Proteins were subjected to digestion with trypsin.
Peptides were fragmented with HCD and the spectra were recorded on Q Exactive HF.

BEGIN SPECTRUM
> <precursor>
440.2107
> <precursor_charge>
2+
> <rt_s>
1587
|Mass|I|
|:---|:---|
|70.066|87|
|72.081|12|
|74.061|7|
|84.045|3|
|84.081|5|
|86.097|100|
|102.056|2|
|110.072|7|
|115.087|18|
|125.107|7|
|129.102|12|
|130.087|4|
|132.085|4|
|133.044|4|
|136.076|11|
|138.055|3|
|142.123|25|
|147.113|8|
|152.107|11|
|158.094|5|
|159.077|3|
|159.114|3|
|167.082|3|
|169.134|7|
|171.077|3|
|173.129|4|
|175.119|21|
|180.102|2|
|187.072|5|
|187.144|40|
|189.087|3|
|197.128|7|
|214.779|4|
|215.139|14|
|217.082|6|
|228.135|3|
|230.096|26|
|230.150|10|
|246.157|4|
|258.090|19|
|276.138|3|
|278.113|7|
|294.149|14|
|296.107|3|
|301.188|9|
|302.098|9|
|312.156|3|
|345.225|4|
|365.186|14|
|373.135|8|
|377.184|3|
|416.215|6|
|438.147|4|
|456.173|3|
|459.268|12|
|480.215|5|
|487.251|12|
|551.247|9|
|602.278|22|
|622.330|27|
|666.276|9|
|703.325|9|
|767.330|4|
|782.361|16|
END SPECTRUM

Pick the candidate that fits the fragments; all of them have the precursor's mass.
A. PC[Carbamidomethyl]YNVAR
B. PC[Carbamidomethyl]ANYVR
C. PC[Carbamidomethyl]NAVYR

The peptide is PC[Carbamidomethyl]YNVAR (A).

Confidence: 0.99
Peak identities: {"175.119": "y1", "246.157": "y2", "345.225": "y3", "459.268": "y4", "622.330": "y5", "782.361": "y6", "258.090": "b2", "158.094": "y1-NH3", "230.096": "a2", "377.184": "internal-YNV", "438.147": "internal-C[Carbamidomethyl]YN", "70.066": "P immonium", "72.081": "V immonium", "133.044": "C(cam) immonium", "136.076": "Y immonium"}